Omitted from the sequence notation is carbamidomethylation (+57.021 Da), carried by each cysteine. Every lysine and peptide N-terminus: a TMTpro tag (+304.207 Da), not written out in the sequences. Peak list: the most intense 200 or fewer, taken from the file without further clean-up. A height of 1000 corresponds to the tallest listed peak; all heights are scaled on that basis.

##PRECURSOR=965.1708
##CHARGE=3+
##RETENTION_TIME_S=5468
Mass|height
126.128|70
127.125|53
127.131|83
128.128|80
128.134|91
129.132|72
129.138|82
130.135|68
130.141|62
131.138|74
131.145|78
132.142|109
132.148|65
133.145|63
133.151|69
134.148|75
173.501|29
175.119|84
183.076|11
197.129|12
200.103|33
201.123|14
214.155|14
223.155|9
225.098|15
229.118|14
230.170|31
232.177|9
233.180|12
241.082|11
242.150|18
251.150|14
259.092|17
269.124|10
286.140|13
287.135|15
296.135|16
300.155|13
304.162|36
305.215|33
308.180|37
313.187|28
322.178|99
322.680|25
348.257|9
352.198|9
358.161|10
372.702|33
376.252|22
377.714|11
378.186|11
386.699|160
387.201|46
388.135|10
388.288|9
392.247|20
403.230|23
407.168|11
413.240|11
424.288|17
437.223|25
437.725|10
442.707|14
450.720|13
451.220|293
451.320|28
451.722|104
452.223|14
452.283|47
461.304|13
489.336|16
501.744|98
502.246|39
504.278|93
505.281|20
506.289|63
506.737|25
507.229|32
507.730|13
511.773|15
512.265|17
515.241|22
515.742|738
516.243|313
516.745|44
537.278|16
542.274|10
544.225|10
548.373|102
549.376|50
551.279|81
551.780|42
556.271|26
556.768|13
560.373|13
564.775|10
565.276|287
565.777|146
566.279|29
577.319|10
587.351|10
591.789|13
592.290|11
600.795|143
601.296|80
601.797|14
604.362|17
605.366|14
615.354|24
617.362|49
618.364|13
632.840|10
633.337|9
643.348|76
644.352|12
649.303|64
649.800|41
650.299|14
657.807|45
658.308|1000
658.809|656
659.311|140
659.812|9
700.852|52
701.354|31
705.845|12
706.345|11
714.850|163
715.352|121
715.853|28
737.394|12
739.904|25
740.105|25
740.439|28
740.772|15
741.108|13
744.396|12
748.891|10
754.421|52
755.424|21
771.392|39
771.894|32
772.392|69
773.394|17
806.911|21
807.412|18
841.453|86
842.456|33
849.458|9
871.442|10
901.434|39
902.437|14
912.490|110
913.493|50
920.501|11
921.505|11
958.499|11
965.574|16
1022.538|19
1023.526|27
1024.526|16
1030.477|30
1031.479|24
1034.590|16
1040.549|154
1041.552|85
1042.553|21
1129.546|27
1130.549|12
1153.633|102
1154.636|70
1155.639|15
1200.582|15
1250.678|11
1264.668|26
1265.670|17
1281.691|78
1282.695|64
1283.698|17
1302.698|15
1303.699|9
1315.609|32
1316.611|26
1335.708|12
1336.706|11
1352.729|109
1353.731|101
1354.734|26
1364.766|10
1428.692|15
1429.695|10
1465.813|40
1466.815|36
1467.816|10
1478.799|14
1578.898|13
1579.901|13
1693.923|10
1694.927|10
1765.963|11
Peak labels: y1 (175.119) | y2 (304.162) | y3 (403.230) | y4 (504.278) | y5 (617.362) | y6 (754.421) | y6(2+) (377.714) | y7 (841.453) | y8 (912.490) | y9 (1040.549) | y10 (1153.633) | y10(2+) (577.319) | y11 (1281.691) | y12 (1352.729) | y13 (1465.813) | y14 (1578.898) | y15 (1693.923) | b1 (392.247) | b2 (506.289) | b3 (643.348) | b3(2+) (322.178) | b4 (772.392) | b4(2+) (386.699) | b5 (901.434) | b5(2+) (451.220) | b6 (1030.477) | b6(2+) (515.742) | b7 (1129.546) | b7(2+) (565.276) | b8 (1200.582) | b8(2+) (600.795) | b9 (1315.609) | b9(2+) (658.308) | b10 (1428.692) | b10(2+) (714.850) | b11(2+) (771.392) | b12(2+) (806.911) | y2-NH3 (287.135) | y6-NH3 (737.394) | y9-H2O (1022.538) | y9-NH3 (1023.526) | y9-H2O(2+) (511.773) | y9-NH3(2+) (512.265) | y11-NH3 (1264.668) | y11-NH3(2+) (632.840) | y12-NH3 (1335.708) | b4-NH3(2+) (378.186) | b5-NH3(2+) (442.707) | b6-H2O(2+) (506.737) | b6-NH3(2+) (507.229) | b7-H2O(2+) (556.271) | b8-H2O(2+) (591.789) | b9-H2O(2+) (649.303) | b10-H2O(2+) (705.845) | a3 (615.354) | a4 (744.396) | internal-AQ (200.103) | internal-TV (201.123) | internal-QI-CO (214.155) | internal-HI-CO (223.155) | internal-SH (225.098) | internal-EV (229.118) | internal-EE-H2O (241.082) | internal-QI (242.150) | internal-HI (251.150) | internal-EE (259.092) | internal-VAD (286.140) | internal-ASH (296.135) | internal-EVA (300.155) | internal-LAQ (313.187) | internal-HIT (352.198) | internal-EEV (358.161) | internal-EEE (388.135) | internal-ADLL (413.240) | whole tag (305.215) | tag reporter (126.128) | tag reporter (127.125) | tag reporter (127.131) | tag reporter (128.128) | tag reporter (128.134) | tag reporter (129.132) | tag reporter (129.138) | tag reporter (130.135) | tag reporter (130.141) | tag reporter (131.138) | tag reporter (131.145) | tag reporter (132.142) | tag reporter (132.148) | tag reporter (133.145) | tag reporter (133.151) | tag reporter (134.148) | b3(2+) 13C (322.680) | b4(2+) 13C (387.201) | b5(2+) 13C (451.722) | b5(2+) 13C2 (452.223) | y4 13C (505.281) | b6-NH3(2+) 13C (507.730) | b6(2+) 13C (516.243) | b6(2+) 13C2 (516.745) | b7-H2O(2+) 13C (556.768) | b7(2+) 13C (565.777) | b7(2+) 13C2 (566.279) | b8-H2O(2+) 13C (592.290) | b8(2+) 13C (601.296) | b8(2+) 13C2 (601.797) | y5 13C (618.364) | y11-NH3(2+) 13C (633.337) | b3 13C (644.352) | b9-H2O(2+) 13C (649.800) | b9-H2O(2+) 13C2 (650.299) | b9(2+) 13C (658.809) | b9(2+) 13C2 (659.311) | b9(2+) 13C3 (659.812) | b10-H2O(2+) 13C (706.345) | b10(2+) 13C (715.352) | b10(2+) 13C2 (715.853) | y6 13C (755.424) | b11(2+) 13C (771.894) | b4 13C (773.394) | b12(2+) 13C (807.412) | y7 13C (842.456) | b5 13C (902.437) | y8 13C (913.493) | y9-NH3 13C (1024.526) | b6 13C (1031.479) | y9 13C (1041.552) | y9 13C2 (1042.553) | b7 13C (1130.549) | y10 13C (1154.636) | y10 13C2 (1155.639) | y11-NH3 13C (1265.670) | y11 13C (1282.695) | y11 13C2 (1283.698) | b9 13C (1316.611) | y12-NH3 13C (1336.706) | y12 13C (1353.731) | y12 13C2 (1354.734) | b10 13C (1429.695) | y13 13C (1466.815) | y13 13C2 (1467.816) | y14 13C (1579.901) | y15 13C (1694.927)
Ranked matches:
  SNHEEEVADLLAQIQASHITVER (prob. 0.99)
Formula: C117[13C]7H202N34[15N]2O43
Calculated mass: 2892.4902 Da
Matched intensity: 87%
Bonds covered: 22 of 22
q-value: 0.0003
Protein: Neurofilament medium polypeptide (Nefm, P12839)
Protein positions: 235-257
Protein's organism: Rattus norvegicus

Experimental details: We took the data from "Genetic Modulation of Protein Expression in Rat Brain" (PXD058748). The sample was prepared from Rattus norvegicus. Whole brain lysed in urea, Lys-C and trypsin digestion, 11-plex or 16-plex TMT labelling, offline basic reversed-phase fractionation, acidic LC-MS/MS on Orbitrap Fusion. The peptides come from proteins digested with trypsin. Instrument used: Orbitrap Fusion. Fragmentation used: HCD.